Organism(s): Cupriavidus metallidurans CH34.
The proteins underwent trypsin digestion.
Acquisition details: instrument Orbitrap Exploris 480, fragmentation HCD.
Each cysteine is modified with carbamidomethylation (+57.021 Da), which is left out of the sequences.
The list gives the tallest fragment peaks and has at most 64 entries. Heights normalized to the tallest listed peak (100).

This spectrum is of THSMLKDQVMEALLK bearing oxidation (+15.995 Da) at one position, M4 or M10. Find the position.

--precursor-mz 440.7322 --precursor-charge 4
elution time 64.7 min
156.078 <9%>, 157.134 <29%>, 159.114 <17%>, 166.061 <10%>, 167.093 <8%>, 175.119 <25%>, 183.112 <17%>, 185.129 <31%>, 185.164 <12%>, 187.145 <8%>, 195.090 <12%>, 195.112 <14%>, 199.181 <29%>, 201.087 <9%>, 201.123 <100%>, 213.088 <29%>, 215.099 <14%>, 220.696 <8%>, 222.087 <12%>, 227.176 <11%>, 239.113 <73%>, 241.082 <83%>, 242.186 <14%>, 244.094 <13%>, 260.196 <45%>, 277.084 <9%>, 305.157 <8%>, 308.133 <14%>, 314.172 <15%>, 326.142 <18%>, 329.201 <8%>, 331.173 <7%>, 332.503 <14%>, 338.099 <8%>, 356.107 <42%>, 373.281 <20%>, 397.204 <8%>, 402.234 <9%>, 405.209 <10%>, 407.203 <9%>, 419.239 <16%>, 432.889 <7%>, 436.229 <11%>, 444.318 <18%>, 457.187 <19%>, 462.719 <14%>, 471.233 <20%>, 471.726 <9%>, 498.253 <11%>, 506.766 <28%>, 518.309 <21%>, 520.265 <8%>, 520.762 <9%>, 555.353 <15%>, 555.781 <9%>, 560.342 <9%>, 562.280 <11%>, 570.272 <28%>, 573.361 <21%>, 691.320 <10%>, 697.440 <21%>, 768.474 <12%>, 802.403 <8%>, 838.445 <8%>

Site assignment: M10 (THSMLKDQVM[Oxidation]EALLK). ion(s): b4 at 457.187, b8²⁺ at 471.233 and b5 at 570.272 | fits: M10 | does not fit: M4.

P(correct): 0.99
Assignments:
260.196 → y2
373.281 → y3
187.145 → y3²⁺
444.318 → y4
573.361 → y5
239.113 → b2
326.142 → b3
457.187 → b4
570.272 → b5
407.203 → b7²⁺
471.233 → b8²⁺
520.762 → b9²⁺
242.186 → y2-H2O
555.353 → y5-H2O
308.133 → b3-H2O
462.719 → b8-NH3²⁺
436.229 → precursor-H2O⁴⁺
314.172 → internal EAL